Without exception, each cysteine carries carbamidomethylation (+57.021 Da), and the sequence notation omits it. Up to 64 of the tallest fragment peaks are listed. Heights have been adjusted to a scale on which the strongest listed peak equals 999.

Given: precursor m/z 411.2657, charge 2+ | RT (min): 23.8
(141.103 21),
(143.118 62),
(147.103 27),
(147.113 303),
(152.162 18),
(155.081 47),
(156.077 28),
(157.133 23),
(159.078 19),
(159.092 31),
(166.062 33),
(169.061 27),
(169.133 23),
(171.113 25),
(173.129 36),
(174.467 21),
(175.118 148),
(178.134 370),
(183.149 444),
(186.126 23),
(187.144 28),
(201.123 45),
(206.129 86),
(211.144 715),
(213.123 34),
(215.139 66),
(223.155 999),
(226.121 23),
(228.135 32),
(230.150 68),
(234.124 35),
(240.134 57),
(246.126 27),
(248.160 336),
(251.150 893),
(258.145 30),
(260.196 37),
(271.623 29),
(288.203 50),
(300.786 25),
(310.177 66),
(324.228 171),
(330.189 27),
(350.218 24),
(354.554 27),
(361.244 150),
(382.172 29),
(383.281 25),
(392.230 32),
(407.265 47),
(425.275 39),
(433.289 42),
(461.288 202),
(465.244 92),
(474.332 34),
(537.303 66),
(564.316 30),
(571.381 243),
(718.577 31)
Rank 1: HLPLITK
Probability: 95%
Mods: none; Theoretical neutral mass: 820.5171 Da; Precursor mass error: -0.3 ppm; Intensity explained: 71%; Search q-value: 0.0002; Source protein: Spermidine synthase (MMYC01_209335, A0A175VSA2); Protein's organism: Madurella mycetomatis; Termini: one end was not made by the enzyme
Ions assigned:
223.155	a2
251.150	b2
211.144	internal LP
183.149	internal LP-CO
248.160	y2
147.113	y1
571.381	y5
461.288	b4
324.228	internal LPL
361.244	y3
230.150	y2-H2O
215.139	internal IT
433.289	a4
425.275	internal PLIT
474.332	y4
187.144	internal IT-CO
330.189	b3-H2O

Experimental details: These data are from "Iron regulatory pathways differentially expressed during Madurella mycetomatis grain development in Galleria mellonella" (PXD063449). Biological source: Madurella mycetomatis. Conditions of this sample: strain: MM55; material: mycelia; treatment: iron limitation; time: 7 days; medium: iron-deplete yeast nitrogen base with glucose and glutamine, pH 6.5; extract: SDS lysate, FASP tryptic digest. Proteolysis was carried out with trypsin. MS instrument: Q Exactive | fragmentation: HCD.